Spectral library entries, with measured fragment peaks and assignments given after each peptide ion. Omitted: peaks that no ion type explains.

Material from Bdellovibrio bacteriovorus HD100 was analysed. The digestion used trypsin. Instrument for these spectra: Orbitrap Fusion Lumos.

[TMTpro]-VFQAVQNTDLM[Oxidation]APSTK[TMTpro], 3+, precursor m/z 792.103
305.215; I=67 (cleaved tag)
368.730; I=155 (y4^2+)
404.282; I=177 (b1)
451.320; I=183 (y1)
459.184; I=113 (internal-QNTD)
551.352; I=92 (b2)
552.367; I=178 (y2)
639.400; I=192 (y3)
679.410; I=246 (b3)
736.452; I=999 (y4)
750.447; I=517 (b4)
807.489; I=198 (y5)
849.515; I=617 (b5)
890.528; I=64 (y6-CH4SO)
954.527; I=70 (y6)
977.575; I=238 (b6)
1091.620; I=73 (b7)
1307.696; I=102 (b9)
Match probability: 0.95

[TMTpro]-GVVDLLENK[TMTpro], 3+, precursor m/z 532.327
215.102; I=36 (internal-VD)
215.138; I=14 (internal-LE-CO)
243.134; I=24 (internal-LE)
305.214; I=80 (cleaved tag)
362.236; I=32 (b1)
433.308; I=35 (a2)
451.320; I=162 (y1)
461.304; I=231 (b2)
548.335; I=48 (y2-NH3)
560.372; I=89 (b3)
565.363; I=266 (y2)
675.399; I=999 (b4)
677.378; I=44 (y3-NH3)
694.405; I=198 (y3)
760.490; I=33 (a5)
788.483; I=382 (b5)
807.493; I=26 (y4)
901.565; I=34 (b6)
Match probability: 0.99

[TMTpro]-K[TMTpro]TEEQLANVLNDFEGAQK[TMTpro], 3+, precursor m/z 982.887
305.216; I=74 (cleaved tag)
451.321; I=362 (y1)
548.832; I=96 (b4^2+)
562.351; I=63 (y2-NH3)
579.380; I=232 (y2)
612.858; I=486 (b5^2+)
650.416; I=107 (y3)
669.400; I=295 (b6^2+)
704.921; I=438 (b7^2+)
707.441; I=411 (y4)
753.431; I=110 (b8-NH3^2+)
761.940; I=999 (b8^2+)
811.475; I=330 (b9^2+)
836.480; I=187 (y5)
868.019; I=150 (b10^2+)
925.037; I=78 (b11^2+)
977.207; I=58 (precursor-NH3^3+)
1098.579; I=157 (y7)
1212.617; I=151 (y8)
1325.704; I=115 (y9)
1408.831; I=70 (b7)
1621.946; I=58 (b9)
Match probability: 0.99